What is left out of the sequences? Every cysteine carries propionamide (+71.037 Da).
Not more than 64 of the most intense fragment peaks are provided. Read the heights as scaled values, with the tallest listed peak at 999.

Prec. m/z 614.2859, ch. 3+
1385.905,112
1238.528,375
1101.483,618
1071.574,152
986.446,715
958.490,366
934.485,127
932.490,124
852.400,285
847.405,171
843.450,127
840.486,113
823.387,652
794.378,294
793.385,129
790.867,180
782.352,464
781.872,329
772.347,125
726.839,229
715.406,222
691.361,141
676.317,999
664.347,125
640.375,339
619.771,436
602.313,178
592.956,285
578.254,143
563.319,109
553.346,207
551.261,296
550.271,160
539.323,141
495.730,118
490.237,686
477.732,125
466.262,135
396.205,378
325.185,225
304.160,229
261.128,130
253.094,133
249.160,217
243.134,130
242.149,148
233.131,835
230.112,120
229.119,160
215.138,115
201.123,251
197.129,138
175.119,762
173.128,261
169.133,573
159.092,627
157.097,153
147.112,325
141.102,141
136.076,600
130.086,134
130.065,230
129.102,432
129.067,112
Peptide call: M[Oxidation]LQTLHDYFWWER [0.99]
Modifications: oxidation on M1 | Elemental formula: C87H117N21O22S | Calculated mass: 1839.8403 Da | Precursor error: -2.4 ppm | Matched intensity: 56% | Bonds covered: 11 of 12 | Source protein: Ceramide synthase 2 (CERS2, Q3ZBF8) | Protein positions: 1-13 | Order not shown by the fragments: none
Ion assignments:
175.119  y(1)
304.160  y(2)
676.317  y(4)
823.387  y(5)
986.446  y(6)
1101.483  y(7)
1238.528  y(8)
619.771  y(8)++
726.839  y(10)++
790.867  y(11)++
847.405  y(12)++
261.128  b(2)
490.237  b(4)
781.872  y(11)-H2O++
782.352  y(11)-NH3++
197.129  b(2)-CH4SO
325.185  b(3)-CH4SO
233.131  a(2)
592.956  precursor-CH4SO+++
215.138  int(TL)
230.112  int(QT)
242.149  int(LQ)
253.094  int(HD)
136.076  Imm-Y
159.092  Imm-W

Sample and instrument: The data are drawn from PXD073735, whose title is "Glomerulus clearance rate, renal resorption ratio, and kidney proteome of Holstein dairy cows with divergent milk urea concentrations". The material is from Bos taurus. Conditions of this sample: strain: German Holstein; material: kidney cortex and medulla; medium: total mixed ration, 15% crude protein. Protease used: trypsin. The instrument was Q Exactive HF.